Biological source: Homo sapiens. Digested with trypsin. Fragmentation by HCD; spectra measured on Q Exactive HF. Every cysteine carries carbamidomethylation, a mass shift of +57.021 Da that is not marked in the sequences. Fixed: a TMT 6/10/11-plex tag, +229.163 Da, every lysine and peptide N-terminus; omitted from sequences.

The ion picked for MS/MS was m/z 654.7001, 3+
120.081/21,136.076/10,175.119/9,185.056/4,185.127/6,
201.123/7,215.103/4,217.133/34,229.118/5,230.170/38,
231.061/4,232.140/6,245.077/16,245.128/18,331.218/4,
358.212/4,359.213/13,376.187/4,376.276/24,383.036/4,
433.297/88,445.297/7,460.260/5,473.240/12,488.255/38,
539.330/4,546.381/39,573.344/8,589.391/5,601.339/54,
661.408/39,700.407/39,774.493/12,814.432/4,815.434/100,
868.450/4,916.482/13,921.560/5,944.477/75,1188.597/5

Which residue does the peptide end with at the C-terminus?
Lysine, written K.

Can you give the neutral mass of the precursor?
Mass (neutral) 1961.078 Da, computed as (m/z − 1.00728) × 3.

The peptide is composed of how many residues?
13 residues.

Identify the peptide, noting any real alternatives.
EELVDEPFLDLGK, probability 0.99

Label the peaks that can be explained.
y1 +K 376.28, y2 +G 433.30, y3 +L 546.38, y4 +D 661.41, y5 +L 774.49, y6 +F 921.56, b1 +E 359.21, b2 +E 488.26, b3 +L 601.34, b4 +V 700.41, b5 +D 815.43, b6 +E 944.48, b8 +PF 1188.60, a1 331.22, a2 460.26, a3 573.34, a6 916.48, internal LD-CO 201.12, internal VD 215.10, internal PF-CO 217.13, internal LD 229.12, internal DE 245.08, internal PF 245.13, internal PFL 358.21, internal FLD 376.19, internal PFLD 473.24, imm F 120.08, cleaved tag 230.17

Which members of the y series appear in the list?
y1, y2, y3, y4, y5 and y6.

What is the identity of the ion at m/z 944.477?
m/z 944.477 is labelled b6, which refers to the first 6 residues (EELVDE), charge 1+.

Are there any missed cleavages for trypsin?
None were missed.